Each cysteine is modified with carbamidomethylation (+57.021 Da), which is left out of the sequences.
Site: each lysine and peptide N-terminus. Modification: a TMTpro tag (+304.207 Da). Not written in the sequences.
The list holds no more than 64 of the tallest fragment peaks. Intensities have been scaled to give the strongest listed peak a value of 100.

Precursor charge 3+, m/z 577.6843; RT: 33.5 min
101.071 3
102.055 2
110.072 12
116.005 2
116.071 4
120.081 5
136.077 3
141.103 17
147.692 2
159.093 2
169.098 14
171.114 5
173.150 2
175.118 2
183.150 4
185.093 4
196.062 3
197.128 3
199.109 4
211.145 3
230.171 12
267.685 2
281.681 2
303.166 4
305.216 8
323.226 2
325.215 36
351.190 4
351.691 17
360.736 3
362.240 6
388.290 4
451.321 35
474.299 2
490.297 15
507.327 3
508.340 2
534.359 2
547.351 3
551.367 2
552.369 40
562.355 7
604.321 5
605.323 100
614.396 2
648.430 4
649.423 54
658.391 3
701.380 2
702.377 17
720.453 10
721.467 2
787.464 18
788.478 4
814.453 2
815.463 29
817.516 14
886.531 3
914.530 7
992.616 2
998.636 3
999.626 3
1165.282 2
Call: GQDPLVPAPTK [0.99]
Modified residues: only the fixed ones
Formula: C66[13C]14H133N15[15N]4O22
Calculated monoisotopic mass: 1730.0224 Da
Bonds covered: 10 of 10
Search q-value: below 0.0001
Source protein: Microtubule-associated protein 6 (Map6, Q7TSJ2)
Residues: 852-862
Species: Mus musculus
Precursor neutral mass: 1730.031 Da
Residues whose order the peaks leave open: none
Annotated peaks:
y1 +K: 451.32
y2 +T: 552.37
y3 +P: 649.42
y3^2: 325.22
y4^2 +A: 360.74
y5 +P: 817.52
b1 +G: 362.24
b2 +Q: 490.30
b3 +D: 605.32
b4 +P: 702.38
b5 +L: 815.46
b6 +V: 914.53
y2-H2O: 534.36
y2-H2O^2: 267.69
a5: 787.46
a6: 886.53
internal PA-CO: 141.10
internal PA: 169.10
internal PT-CO: 171.11
internal PL-CO: 183.15
internal VP: 197.13
internal PT: 199.11
internal PL: 211.15
immonium Q: 101.07
tag ion: 305.22

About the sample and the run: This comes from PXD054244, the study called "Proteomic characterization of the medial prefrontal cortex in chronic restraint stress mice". The biological material was derived from Mus musculus. The protein sample was treated with trypsin for digestion. Data acquired on Orbitrap Fusion Lumos.